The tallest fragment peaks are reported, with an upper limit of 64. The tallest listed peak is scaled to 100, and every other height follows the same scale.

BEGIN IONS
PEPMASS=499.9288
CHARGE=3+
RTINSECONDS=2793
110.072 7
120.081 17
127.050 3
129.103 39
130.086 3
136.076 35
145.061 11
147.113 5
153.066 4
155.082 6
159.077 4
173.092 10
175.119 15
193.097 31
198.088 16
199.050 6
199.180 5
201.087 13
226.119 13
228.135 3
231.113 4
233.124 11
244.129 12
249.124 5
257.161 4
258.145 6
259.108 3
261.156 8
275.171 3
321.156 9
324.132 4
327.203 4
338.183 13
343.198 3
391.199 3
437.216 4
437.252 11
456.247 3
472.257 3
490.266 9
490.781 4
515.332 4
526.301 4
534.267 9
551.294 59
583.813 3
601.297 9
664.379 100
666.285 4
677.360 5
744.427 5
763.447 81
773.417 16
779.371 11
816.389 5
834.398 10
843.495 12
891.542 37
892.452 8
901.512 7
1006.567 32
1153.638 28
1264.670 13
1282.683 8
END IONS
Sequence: GSAEFDKVINVYR (very strong, 99%)
Modified residues: none
Theoretical neutral mass: 1496.7623 Da
Mass error: +1.5 ppm
Matched intensity: 69%
Source protein: LysM domain protein (FUT82_15720, A0A0B7H2T3)
Residues: 137-149
Neutral mass: 1496.765 Da
Order not fixed by the main ion series: G1-S2
Annotated peaks: 120.08 -> imm F; 127.05 -> b2-H2O; 136.08 -> imm Y; 145.06 -> b2; 159.08 -> SA internal; 173.09 -> AE-CO internal; 175.12 -> y1; 198.09 -> b3-H2O; 201.09 -> AE internal; 228.14 -> IN internal; 244.13 -> DK internal; 321.16 -> y2-NH3; 327.20 -> VIN internal; 338.18 -> y2; 343.20 -> DKV internal; 391.20 -> FDK internal; 437.25 -> y3; 490.27 -> FDKV internal; 534.27 -> y4-NH3; 551.29 -> y4; 664.38 -> y5; 677.36 -> y11++; 763.45 -> y6; 816.39 -> b8-H2O; 834.40 -> b8; 891.54 -> y7; 1006.57 -> y8; 1153.64 -> y9; 1264.67 -> y10-H2O; 1282.68 -> y10

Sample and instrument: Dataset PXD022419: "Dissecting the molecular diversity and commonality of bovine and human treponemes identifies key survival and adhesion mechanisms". Recorded for this sample: organism: Treponema phagedenis; material: cell pellet. The enzyme used for digestion was trypsin. Analysis was carried out on Q Exactive.